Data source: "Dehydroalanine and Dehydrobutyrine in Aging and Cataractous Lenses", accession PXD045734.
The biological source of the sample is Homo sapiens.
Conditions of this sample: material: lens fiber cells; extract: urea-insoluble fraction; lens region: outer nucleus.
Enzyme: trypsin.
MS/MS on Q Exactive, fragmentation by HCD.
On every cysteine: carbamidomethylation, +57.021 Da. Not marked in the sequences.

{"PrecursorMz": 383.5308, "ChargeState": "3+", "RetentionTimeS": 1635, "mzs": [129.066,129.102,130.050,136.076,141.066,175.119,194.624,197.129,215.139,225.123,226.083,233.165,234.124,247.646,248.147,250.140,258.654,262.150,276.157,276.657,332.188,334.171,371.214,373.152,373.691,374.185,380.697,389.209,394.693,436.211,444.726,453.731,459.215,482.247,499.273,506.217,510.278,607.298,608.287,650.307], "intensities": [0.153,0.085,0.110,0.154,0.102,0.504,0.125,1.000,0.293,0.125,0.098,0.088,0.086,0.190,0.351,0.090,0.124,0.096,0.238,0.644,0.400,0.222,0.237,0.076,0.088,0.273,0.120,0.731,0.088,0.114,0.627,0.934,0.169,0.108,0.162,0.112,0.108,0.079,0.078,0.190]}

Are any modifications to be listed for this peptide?
No, none.

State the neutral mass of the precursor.
A neutral mass of 1147.571 Da follows from (m/z − 1.00728) × 3.

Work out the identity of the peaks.
y(7)^2: 453.731
y(6)^2: 389.209
y(7)-18^2: 444.726
y(1): 175.119
y(5)^2: 332.188
a(2): 215.139
y(3)-17: 371.214
y(4)-17: 499.273
y(3)^2: 194.624
b(2)-18: 225.123
y(4)^2: 258.654
y(6)-17^2: 380.697
y(8)^2: 510.278
y(4)-17^2: 250.140

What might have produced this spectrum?
ELENFQGRR
Confidence: 99%

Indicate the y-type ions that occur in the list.
y1, y3, y4, y5, y6, y7 and y8.

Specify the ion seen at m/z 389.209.
m/z 389.209 is assigned as y(6)^2, that is, the last 6 residues (NFQGRR), charge 2+.

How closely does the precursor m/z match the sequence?
Taking 383.5317 as the calculated m/z, the error equals -2.5 ppm.

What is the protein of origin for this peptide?
Beta-crystallin B1 (CRYBB1, P53674), residues 65 to 73.